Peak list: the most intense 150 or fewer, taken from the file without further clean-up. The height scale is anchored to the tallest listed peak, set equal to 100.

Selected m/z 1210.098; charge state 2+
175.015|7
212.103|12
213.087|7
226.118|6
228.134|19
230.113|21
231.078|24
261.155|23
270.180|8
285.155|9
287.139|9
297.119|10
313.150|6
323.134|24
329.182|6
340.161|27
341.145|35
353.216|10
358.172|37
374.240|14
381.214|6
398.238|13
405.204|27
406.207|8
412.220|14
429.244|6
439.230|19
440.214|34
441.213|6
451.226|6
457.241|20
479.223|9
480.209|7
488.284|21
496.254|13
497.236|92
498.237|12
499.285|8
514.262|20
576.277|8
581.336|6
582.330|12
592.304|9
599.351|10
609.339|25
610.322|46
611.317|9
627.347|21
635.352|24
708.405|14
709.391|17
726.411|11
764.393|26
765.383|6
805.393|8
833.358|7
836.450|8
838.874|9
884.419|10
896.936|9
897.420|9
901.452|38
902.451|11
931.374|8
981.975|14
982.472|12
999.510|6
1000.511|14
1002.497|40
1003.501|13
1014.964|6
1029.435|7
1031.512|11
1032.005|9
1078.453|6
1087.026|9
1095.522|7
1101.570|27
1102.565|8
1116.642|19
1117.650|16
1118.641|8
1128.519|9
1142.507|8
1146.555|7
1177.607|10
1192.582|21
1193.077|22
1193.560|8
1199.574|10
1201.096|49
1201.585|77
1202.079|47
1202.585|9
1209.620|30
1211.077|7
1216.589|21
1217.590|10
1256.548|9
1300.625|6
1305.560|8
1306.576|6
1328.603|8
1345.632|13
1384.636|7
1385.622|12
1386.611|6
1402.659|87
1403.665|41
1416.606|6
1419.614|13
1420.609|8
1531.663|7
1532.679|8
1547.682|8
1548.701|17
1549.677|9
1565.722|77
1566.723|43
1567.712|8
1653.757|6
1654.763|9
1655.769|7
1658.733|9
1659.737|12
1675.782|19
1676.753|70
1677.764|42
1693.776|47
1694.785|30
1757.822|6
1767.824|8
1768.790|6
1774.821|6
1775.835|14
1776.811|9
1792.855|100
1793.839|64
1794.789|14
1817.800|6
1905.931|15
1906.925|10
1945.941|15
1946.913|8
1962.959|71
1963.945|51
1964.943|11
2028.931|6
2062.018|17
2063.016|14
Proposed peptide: QTQVGIVQYGEN(deam)VTHEFNLNK
Match confidence: 0.99
Close rivals: none
Chemical formula: C106H163N29O36
Calculated mass: 2418.1816 Da
Explained intensity: 67%
Bonds covered: 18 of 20
Neutral mass: 2418.181 Da
Identified fragments: 1792.855 y15; 497.236 b5-NH3; 1402.659 y12; 1565.722 y13; 1962.959 y17; 1676.753 y14-NH3; 1201.096 parent-H2O++; 1693.776 y14; 610.322 b6-NH3; 1566.723 y13 iso1; 1677.764 y14-NH3 iso1; 1403.665 y12 iso1; 1002.497 y8; 901.452 y7; 358.172 b3; 341.145 b3-NH3; 440.214 b4-NH3; 1694.785 y14 iso1; 1101.570 y9; 340.161 b3-H2O; 764.393 y6; 609.339 b6-H2O; 635.352 y5; 261.155 y2; 230.113 b2; 1216.589 y10; 488.284 y4; 627.347 b6; 514.262 b5; 457.241 b4; 439.230 b4-H2O; 1675.782 y14-H2O; 228.134 int. QV; 709.391 b7-NH3; 1548.701 y13-NH3; 2062.018 y18; 1945.941 y17-NH3; 1905.931 y16; 1775.835 y15-NH3; 981.975 y17++; 708.405 b7-H2O; 2063.016 y18 iso1; 374.240 y3; 1000.511 b9-NH3; 1345.632 y11; 496.254 b5-H2O; 398.238 int. QVGI; 1003.501 y8 iso1; 982.472 y17++ iso1; 1385.622 y12-NH3; 212.103 b2-H2O; 498.237 b5-NH3 iso1; 726.411 b7; 1031.512 y18++; 902.451 y7 iso1; 1199.574 y10-NH3; 1906.925 y16 iso1; 599.351 a6; 884.419 y7-NH3; 1217.590 y10 iso1; 1032.005 y18++ iso1; 896.936 y15++; 1087.026 y19-NH3++; 1128.519 b20-NH3++; 838.874 y14-NH3++; 285.155 int. QVG; 1102.565 y9 iso1; 1328.603 y11-NH3; 270.180 int. VGI; 1767.824 b16-NH3; 836.450 b8-H2O; 213.087 b2-NH3; 1384.636 y12-H2O; 2028.931 b18-NH3; 1300.625 b12-H2O; 329.182 int. TQV; 999.510 b9-H2O; 1774.821 y15-H2O; 1014.964 b18-NH3++; 429.244 a4

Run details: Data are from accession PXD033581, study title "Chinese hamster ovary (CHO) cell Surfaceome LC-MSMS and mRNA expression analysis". The sample originates from Cricetulus griseus. The study characterises the cell surface proteome (surfaceome) of Chinese hamster ovary (CHO) production cells by cell surface capture of N-glycoproteins, combined with mRNA expression data, to find growth and survival signaling receptors and ligands. It is a descriptive inventory without experimental groups. Conditions of this sample: strain: CHO cells; material: cells; extract: cell surface capture N-glycopeptides (biotin hydrazide, streptavidin, PNGaseF release). For digestion, trypsin was used. Instrument: Q Exactive HF-X.